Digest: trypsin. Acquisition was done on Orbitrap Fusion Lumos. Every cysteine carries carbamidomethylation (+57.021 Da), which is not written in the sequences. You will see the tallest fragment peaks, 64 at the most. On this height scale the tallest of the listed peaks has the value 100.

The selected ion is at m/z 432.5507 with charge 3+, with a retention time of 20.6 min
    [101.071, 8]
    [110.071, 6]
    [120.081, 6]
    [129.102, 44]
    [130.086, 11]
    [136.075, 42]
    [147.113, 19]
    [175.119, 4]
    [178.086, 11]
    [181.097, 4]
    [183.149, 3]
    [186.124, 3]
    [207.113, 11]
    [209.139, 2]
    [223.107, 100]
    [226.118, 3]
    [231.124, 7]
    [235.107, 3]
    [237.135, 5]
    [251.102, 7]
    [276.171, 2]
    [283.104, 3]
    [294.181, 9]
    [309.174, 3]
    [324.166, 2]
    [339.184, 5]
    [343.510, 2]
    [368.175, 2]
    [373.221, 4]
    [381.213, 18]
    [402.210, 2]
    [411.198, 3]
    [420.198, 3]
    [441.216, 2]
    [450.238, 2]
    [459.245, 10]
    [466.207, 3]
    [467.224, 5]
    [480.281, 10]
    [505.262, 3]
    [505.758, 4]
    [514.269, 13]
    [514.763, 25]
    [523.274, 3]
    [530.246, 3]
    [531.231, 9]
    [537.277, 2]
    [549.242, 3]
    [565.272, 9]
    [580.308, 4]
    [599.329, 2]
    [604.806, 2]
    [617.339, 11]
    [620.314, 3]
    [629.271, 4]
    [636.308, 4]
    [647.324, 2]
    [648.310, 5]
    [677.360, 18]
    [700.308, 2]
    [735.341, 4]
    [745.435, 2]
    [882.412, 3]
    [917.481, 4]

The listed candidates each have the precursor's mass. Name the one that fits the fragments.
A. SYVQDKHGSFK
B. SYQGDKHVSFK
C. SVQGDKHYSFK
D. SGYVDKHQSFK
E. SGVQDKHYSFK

Pick B, SYQGDKHVSFK. b and y ions that find a matching peak: 6 for A, 13 for B, 4 for C, 4 for D and 4 for E.

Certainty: high
Ions assigned:
y1	147.11
y2	294.18
y3	381.21
y4	480.28
y5	617.34
y5^2+	309.17
y6	745.44
y6^2+	373.22
y8	917.48
y8^2+	459.25
y9^2+	523.27
y10^2+	604.81
b2	251.10
y1-H2O	129.10
y1-NH3	130.09
y2-H2O	276.17
y5-H2O	599.33
y8-H2O^2+	450.24
y9-H2O^2+	514.27
y9-NH3^2+	514.76
a2	223.11
internal-SF-CO	207.11
internal-HV-CO	209.14
internal-SF	235.11
internal-HV	237.14
internal-HVS	324.17
imm Q	101.07
imm H	110.07
imm F	120.08
imm Y	136.08